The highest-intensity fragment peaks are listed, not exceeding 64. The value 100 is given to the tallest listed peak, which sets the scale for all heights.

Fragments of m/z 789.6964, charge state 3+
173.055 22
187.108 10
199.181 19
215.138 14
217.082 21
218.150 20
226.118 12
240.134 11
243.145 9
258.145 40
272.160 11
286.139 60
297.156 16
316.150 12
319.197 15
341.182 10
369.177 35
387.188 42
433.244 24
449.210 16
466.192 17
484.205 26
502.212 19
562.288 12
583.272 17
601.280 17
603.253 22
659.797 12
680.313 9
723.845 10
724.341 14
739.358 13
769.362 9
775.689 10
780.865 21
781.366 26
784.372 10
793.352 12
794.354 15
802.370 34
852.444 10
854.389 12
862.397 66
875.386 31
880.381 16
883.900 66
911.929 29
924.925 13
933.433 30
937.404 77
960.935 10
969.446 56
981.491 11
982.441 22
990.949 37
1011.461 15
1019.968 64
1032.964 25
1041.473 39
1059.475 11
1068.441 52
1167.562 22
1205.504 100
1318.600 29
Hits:
  DGLTDVYNK[Carbamyl]IHMGSC[Carbamidomethyl]AENTAK (secure, 99%)
Chemical formula: C97H155N29O36S2 | Mass error: +1.8 ppm | Matched intensity: 65% | Source protein: Acetyl-CoA acetyltransferase, mitochondrial (ACAT1, P24752)
Peak labels: 218.150 [y_2], 319.197 [y_3], 433.244 [y_4], 562.288 [y_5], 793.352 [y_7], 880.381 [y_8], 937.404 [y_9], 1068.441 [y_10], 1205.504 [y_11], 603.253 [y_11++], 1318.600 [y_12], 659.797 [y_12++], 802.370 [y_14++], 883.900 [y_15++], 933.433 [y_16++], 990.949 [y_17++], 1041.473 [y_18++], 173.055 [b_2], 286.139 [b_3], 387.188 [b_4], 502.212 [b_5], 601.280 [b_6], 875.386 [y_15-NH3++], 924.925 [y_16-NH3++], 982.441 [y_17-NH3++], 1032.964 [y_18-NH3++], 369.177 [b_4-H2O], 484.205 [b_5-H2O], 583.272 [b_6-H2O], 258.145 [a_3], 215.138 [int LT], 217.082 [int TD], 272.160 [int GLT], 316.150 [int TDV]

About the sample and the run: The sample originates from Homo sapiens. Sample conditions: strain: LoVo. Proteolytic enzyme: trypsin. Fragmented using HCD.